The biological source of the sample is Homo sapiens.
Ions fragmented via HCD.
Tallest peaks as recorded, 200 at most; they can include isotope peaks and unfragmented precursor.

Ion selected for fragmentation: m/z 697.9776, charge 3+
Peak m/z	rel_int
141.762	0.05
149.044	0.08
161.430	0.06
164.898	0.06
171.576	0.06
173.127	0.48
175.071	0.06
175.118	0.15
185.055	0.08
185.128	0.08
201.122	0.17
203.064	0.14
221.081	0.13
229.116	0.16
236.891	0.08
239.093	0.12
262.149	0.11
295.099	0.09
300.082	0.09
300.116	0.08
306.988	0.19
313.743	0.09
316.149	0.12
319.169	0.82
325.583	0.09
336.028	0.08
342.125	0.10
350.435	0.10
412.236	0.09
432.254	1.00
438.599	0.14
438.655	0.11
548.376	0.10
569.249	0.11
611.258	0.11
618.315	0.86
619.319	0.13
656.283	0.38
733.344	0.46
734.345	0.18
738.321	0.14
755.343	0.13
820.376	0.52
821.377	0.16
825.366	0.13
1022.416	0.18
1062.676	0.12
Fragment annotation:
* 175.118 = y1 +R
* 262.149 = y2 +S
* 319.169 = y3 +G
* 432.254 = y4 +L
* 618.315 = y6 +GE
* 733.344 = y7 +D
* 820.376 = y8 +S
* 300.116 = b3 +SPD
* 656.283 = b6 +ENL
* 755.343 = b7 +V
* 738.321 = b7-17
* 825.366 = b8-17
* 173.127 = SL-28 internal
* 175.071 = DS-28 internal
* 185.055 = DS-18 internal
* 201.122 = SL internal
* 203.064 = DS internal
* 229.116 = LD internal
* 316.149 = SLD internal
* 342.125 = PDE internal
* 569.249 = PDENL internal
* 619.319 = y6 M+1
* 734.345 = y7 M+1
* 821.377 = y8 M+1
Best hit: SPDENLVSLDSDSDGELGSR
Assignment confidence: near certain
PTMs: none
Formula: C83H134N24O39
Mass error: -6.2 ppm
Cleavages seen: 10 of 19
Protein's organism: Homo sapiens
Observed mass: 2090.911 Da
Order taken from the database: S1-D3, E4-L6, S8-D12, G15-E16